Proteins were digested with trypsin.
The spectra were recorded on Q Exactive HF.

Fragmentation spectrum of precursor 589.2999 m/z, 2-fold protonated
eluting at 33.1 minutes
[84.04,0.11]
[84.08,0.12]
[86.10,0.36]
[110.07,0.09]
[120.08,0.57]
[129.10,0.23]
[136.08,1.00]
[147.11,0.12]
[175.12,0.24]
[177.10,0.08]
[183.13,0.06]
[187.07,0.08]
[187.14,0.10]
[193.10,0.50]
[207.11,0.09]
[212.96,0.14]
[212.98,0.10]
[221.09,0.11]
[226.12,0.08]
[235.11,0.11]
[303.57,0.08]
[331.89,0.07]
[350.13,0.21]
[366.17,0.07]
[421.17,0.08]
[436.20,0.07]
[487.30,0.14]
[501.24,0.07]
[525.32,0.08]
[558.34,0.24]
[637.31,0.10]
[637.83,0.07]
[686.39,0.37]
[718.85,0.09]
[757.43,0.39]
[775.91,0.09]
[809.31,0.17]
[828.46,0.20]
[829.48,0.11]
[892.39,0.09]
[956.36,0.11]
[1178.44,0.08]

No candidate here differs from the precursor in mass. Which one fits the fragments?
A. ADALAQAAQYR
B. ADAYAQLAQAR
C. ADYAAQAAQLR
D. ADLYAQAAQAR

C (ADYAAQAAQLR).

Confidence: 0.99
Ion assignments:
84.04,Q-17 immonium
86.10,L/I immonium
136.08,Y immonium
175.12,y1
187.07,b2
207.11,internal-YA-28
235.11,internal-YA
350.13,b3
421.17,b4
487.30,y4
558.34,y5
686.39,y6
757.43,y7
828.46,y8